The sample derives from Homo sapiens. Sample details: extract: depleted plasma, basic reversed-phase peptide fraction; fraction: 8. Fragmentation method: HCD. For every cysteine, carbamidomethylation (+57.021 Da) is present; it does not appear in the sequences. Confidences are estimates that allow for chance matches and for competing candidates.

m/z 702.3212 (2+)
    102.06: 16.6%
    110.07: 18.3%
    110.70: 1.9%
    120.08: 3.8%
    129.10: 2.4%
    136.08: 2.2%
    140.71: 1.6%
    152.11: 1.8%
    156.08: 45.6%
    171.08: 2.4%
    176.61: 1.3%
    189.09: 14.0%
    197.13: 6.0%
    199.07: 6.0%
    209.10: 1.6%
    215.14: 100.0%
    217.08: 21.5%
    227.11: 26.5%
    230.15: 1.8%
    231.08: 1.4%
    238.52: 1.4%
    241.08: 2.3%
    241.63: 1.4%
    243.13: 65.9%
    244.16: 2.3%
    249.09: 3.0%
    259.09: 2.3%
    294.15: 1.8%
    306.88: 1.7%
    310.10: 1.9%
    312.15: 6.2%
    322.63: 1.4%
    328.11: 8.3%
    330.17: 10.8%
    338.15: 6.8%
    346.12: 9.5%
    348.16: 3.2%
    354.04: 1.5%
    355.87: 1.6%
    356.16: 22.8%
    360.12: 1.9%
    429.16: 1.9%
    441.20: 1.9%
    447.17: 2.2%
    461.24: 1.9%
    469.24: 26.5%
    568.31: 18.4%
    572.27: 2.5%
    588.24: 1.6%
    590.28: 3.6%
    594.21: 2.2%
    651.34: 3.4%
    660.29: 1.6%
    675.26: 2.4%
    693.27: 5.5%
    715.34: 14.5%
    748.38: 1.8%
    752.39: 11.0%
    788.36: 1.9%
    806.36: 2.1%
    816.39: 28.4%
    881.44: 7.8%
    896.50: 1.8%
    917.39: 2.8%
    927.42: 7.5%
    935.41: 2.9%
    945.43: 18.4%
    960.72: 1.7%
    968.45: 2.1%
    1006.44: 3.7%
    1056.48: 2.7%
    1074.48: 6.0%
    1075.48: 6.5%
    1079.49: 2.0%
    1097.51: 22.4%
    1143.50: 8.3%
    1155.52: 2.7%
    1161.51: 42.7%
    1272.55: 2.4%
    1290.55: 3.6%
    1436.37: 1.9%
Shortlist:
- LESEETM[Oxidation]VLEAH [high]
PTMs: oxidation on M7; Elemental formula: C58H94N14O24S; Theoretical neutral mass: 1402.6286 Da; Mass error: -0.5 ppm; Bonds covered: 11 of 11; Species: Homo sapiens
Peak labels: 102.06 imm(E), 110.07 imm(H), 156.08 y(1), 189.09 internal ES-CO, 199.07 internal ES-H2O, 209.10 y(2)-H2O, 215.14 a(2), 217.08 internal ES, 227.11 y(2), 231.08 internal TM[Oxidation]-H2O, 241.08 internal EE-H2O, 243.13 b(2), 249.09 internal TM[Oxidation], 259.09 internal EE, 312.15 b(3)-H2O, 328.11 internal ESE-H2O, 330.17 b(3), 338.15 y(3)-H2O, 346.12 internal ESE, 348.16 internal TM[Oxidation]V, 356.16 y(3), 441.20 b(4)-H2O, 447.17 internal SEET, 461.24 internal TM[Oxidation]VL, 469.24 y(4), 568.31 y(5), 651.34 y(6)-CH4SO, 715.34 y(6), 752.39 y(7)-CH4SO, 816.39 y(7), 881.44 y(8)-CH4SO, 917.39 b(8)-H2O, 927.42 y(8)-H2O, 935.41 b(8), 945.43 y(8), 1074.48 y(9), 1075.48 y(9) isotope, 1097.51 y(10)-CH4SO, 1143.50 y(10)-H2O, 1161.51 y(10), 1272.55 y(11)-H2O, 1290.55 y(11)